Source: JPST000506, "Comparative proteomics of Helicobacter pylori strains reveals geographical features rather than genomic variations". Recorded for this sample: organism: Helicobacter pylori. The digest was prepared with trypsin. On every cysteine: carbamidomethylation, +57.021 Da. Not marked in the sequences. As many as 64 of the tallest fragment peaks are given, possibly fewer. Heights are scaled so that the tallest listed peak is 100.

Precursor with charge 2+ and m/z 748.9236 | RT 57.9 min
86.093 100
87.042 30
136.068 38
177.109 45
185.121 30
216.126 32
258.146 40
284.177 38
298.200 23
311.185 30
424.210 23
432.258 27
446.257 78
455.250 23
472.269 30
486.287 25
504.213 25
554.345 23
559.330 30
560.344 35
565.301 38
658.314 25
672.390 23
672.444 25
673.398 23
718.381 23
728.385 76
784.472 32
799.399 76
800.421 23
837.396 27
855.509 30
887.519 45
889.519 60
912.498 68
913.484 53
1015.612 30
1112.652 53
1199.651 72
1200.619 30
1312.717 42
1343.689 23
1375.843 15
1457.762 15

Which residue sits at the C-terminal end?
Arginine, symbol R.

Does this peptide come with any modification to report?
Modifications to report: none.

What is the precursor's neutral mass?
1495.833 Da, which is the difference m/z − 1.00728 multiplied by 2.

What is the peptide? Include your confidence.
ALLSSLIAYLNYR (99%)

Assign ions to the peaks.
| m/z | ion |
|---|---|
| 86.093 | imm(L/I) |
| 728.385 | y5+ |
| 799.399 | y6+ |
| 1199.651 | y10+ |
| 912.498 | y7+ |
| 1312.717 | y11+ |
| 565.301 | y4+ |
| 472.269 | b5+ |